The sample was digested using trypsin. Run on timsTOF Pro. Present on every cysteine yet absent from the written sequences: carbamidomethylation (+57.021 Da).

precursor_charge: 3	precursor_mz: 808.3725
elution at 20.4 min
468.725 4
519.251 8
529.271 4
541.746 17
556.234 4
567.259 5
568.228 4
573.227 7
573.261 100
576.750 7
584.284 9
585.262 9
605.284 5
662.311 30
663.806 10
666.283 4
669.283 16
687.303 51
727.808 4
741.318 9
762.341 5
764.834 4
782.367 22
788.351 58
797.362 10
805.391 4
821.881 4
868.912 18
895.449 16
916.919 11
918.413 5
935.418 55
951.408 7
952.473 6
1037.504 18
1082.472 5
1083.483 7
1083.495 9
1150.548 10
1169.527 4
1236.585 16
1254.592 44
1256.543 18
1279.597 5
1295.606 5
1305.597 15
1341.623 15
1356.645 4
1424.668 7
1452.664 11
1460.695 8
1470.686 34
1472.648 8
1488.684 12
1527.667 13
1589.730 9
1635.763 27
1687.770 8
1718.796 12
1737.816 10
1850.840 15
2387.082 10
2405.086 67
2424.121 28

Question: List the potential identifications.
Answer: SDDHLTLLGSQSSFFTNPDDAR
Confidence in the match: confident
Next best: -

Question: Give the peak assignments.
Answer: y9²⁺ = 541.746 | y5-NH3 = 556.234 | b5 = 568.228 | y5 = 573.261 | y10-NH3²⁺ = 576.750 | b11²⁺ = 584.284 | y10²⁺ = 585.262 | b13-H2O²⁺ = 662.311 | b6 = 669.283 | y6 = 687.303 | y13-NH3²⁺ = 727.808 | y14²⁺ = 764.834 | b7 = 782.367 | y7 = 788.351 | b16²⁺ = 868.912 | b8 = 895.449 | b17-H2O²⁺ = 916.919 | y8 = 935.418 | b9 = 952.473 | y10 = 1169.527 | b12-H2O = 1236.585 | b12 = 1254.592 | y11 = 1256.543 | b13 = 1341.623 | a14 = 1460.695 | b14-H2O = 1470.686 | b14 = 1488.684 | b15 = 1635.763 | b16-H2O = 1718.796 | y16-NH3 = 1737.816 | b17 = 1850.840